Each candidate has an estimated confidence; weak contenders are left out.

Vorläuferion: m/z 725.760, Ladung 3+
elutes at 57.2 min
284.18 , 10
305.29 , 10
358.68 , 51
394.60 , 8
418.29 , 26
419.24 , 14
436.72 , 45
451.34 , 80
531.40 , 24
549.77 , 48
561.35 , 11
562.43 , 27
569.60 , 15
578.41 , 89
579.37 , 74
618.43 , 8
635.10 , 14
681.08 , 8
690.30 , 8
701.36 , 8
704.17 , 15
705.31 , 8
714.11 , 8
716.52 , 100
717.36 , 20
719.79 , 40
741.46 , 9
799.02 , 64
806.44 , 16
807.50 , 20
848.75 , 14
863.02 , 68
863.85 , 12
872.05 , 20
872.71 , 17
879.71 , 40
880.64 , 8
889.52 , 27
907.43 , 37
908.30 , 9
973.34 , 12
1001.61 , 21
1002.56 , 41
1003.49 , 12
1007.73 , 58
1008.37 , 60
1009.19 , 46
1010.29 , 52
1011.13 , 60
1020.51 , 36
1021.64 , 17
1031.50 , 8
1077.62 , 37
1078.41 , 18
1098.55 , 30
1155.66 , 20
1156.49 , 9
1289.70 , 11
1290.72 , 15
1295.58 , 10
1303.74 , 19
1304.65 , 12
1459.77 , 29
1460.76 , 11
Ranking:
1. (+304.21)-ILSTSTIGPEGVHQK(+304.21), 0.99
Monoisotopic mass: 2174.2556 Da
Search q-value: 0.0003
Observed mass: 2174.258 Da
Stretches of unproven order: T4-S5
Marked peaks:
284.18 , 10 = none
305.29 , 10 = none
358.68 , 51 = y3++
394.60 , 8 = none
418.29 , 26 = b1+
419.24 , 14 = none
436.72 , 45 = y5++
451.34 , 80 = y1+
531.40 , 24 = b2+
549.77 , 48 = y7++
561.35 , 11 = y2-H2O+
562.43 , 27 = y2-NH3+
569.60 , 15 = none
578.41 , 89 = y8++
579.37 , 74 = none
618.43 , 8 = b3+
635.10 , 14 = y9++
681.08 , 8 = b11++
690.30 , 8 = none
701.36 , 8 = b4-H2O+
704.17 , 15 = none
705.31 , 8 = none
714.11 , 8 = none
716.52 , 100 = y3+
717.36 , 20 = y3+ isotope
719.79 , 40 = p-H2O+++
741.46 , 9 = none
799.02 , 64 = b13++
806.44 , 16 = b5+
807.50 , 20 = none
848.75 , 14 = none
863.02 , 68 = b14++
863.85 , 12 = none
872.05 , 20 = none
872.71 , 17 = y5+
879.71 , 40 = y14++
880.64 , 8 = none
889.52 , 27 = b6-H2O+
907.43 , 37 = b6+
908.30 , 9 = b6+ isotope
973.34 , 12 = none
1001.61 , 21 = y6+
1002.56 , 41 = none
1003.49 , 12 = none
1007.73 , 58 = none
1008.37 , 60 = none
1009.19 , 46 = none
1010.29 , 52 = none
1011.13 , 60 = none
1020.51 , 36 = b7+
1021.64 , 17 = b7+ isotope
1031.50 , 8 = none
1077.62 , 37 = b8+
1078.41 , 18 = none
1098.55 , 30 = y7+
1155.66 , 20 = y8+
1156.49 , 9 = y8+ isotope
1289.70 , 11 = none
1290.72 , 15 = none
1295.58 , 10 = none
1303.74 , 19 = b10+
1304.65 , 12 = b10+ isotope
1459.77 , 29 = b12+
1460.76 , 11 = b12+ isotope

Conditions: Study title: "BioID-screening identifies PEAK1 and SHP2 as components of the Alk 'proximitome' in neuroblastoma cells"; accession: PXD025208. The sample was prepared from Homo sapiens. Experimental condition: strain: neuroblastoma cell line expressing inducible ALK-BirA*; material: cells; extract: streptavidin pull-down of biotinylated proteins. enzyme=trypsin. The spectra come from Orbitrap Fusion Lumos, and fragmentation was by CID. Fragment m/z values are accurate only to about 0.5.